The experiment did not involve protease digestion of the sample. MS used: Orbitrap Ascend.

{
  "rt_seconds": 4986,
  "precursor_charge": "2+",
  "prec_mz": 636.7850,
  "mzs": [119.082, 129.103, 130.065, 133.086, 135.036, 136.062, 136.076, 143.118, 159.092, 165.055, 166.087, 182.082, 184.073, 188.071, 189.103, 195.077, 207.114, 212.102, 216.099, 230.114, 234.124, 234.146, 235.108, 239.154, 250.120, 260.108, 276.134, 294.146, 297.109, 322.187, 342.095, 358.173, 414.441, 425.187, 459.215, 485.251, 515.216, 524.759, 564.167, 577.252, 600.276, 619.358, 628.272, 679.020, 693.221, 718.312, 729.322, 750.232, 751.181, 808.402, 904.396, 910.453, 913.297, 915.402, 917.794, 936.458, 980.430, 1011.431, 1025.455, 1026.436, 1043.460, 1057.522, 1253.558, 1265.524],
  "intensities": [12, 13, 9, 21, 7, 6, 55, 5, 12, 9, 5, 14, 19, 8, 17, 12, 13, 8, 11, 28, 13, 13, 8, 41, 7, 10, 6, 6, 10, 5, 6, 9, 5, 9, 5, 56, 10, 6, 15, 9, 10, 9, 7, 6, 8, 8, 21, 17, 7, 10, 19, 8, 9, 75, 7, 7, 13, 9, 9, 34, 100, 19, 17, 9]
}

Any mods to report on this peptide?
No.

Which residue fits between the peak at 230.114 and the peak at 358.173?
Between the peaks lies a gap of 128.059, matching glutamine (Q), for which the residue mass is 128.059.

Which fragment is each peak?
166.087 y1+ +F | 322.187 y2+ +R | 485.251 y3+ +Y | 600.276 y4+ +D | 729.322 y5+ +E | 915.402 y6+ +W | 1043.460 y7+ +Q | 230.114 b2+ +TQ | 358.173 b3+ +Q | 1025.455 y7-H2O+ | 1026.436 y7-NH3+ | 577.252 y8-H2O++ | 212.102 b2-H2O+ | 628.272 precursor-NH3++ | 136.076 immonium Y | 159.092 immonium W

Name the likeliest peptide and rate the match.
TQQWEDYRF [0.99]